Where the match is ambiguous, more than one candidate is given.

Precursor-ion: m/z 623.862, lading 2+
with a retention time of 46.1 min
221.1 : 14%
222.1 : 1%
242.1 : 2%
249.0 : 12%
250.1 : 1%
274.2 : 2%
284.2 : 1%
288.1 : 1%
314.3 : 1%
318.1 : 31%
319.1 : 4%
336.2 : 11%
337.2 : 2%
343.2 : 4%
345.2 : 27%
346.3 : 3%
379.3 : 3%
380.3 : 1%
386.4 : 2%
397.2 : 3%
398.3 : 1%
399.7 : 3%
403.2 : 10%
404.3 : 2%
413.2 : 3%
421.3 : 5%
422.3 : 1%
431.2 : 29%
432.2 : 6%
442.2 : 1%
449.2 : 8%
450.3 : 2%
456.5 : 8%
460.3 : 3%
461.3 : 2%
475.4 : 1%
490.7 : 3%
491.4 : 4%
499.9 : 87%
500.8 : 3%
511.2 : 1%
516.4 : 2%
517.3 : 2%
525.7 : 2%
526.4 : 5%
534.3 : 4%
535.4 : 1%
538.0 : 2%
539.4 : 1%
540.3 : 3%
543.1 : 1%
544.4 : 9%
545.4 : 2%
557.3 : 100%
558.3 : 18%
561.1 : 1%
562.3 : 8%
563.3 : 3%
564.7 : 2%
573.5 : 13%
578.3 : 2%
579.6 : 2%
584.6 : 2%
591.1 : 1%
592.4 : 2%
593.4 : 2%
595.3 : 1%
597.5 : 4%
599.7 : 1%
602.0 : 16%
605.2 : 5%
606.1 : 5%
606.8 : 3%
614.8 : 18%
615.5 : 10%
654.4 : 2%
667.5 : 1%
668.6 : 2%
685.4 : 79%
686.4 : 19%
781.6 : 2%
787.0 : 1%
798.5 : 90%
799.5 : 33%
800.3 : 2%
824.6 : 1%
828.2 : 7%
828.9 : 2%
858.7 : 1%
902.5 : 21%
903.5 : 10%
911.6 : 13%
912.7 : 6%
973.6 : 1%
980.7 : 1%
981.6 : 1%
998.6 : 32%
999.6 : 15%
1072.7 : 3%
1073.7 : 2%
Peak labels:
221.1 → a(2)
318.1 → b(3)-18
336.2 → b(3)
343.2 → y(6)^2
345.2 → y(3)
399.7 → y(7)^2
421.3 → a(4)
431.2 → b(4)-18
449.2 → b(4)
450.3 → b(4) iso1
456.5 → y(8)^2
460.3 → y(4)
499.9 → y(9)^2
534.3 → a(5)
540.3 → y(5)-17
544.4 → b(5)-18
545.4 → b(5)-18 iso1
557.3 → y(5)
558.3 → y(5) iso1
562.3 → b(5)
563.3 → b(5) iso1
573.5 → y(10)^2
614.8 → parent-18^2
685.4 → y(6)
686.4 → y(6) iso1
798.5 → y(7)
799.5 → y(7) iso1
902.5 → b(8)
903.5 → b(8) iso1
911.6 → y(8)
912.7 → y(8) iso1
998.6 → y(9)
999.6 → y(9) iso1
1072.7 → b(10)
1073.7 → b(10) iso1
Peptide: TFSIIKPDAVR (0.99)
Elemental formula: C57H95N15O16
Calculated monoisotopic mass: 1245.7081 Da
Share of listed intensity explained: 80%
Cleavages seen: 9 of 10
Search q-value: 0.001
Observed mass: 1245.709 Da
Stretches of unproven order: A9-V10

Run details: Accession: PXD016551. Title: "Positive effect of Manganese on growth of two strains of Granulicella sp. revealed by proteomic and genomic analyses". The sample under study is from Granulicella sp. Sample details: strain: 5B5; genome: CP046444; material: cells (cytosolic protein extract); time: day 4 of growth; medium: PSYL5 medium. The protease used was trypsin. Spectra from LTQ Orbitrap Velos, fragmentation method CID. Expect fragment mass errors of up to 0.5 m/z.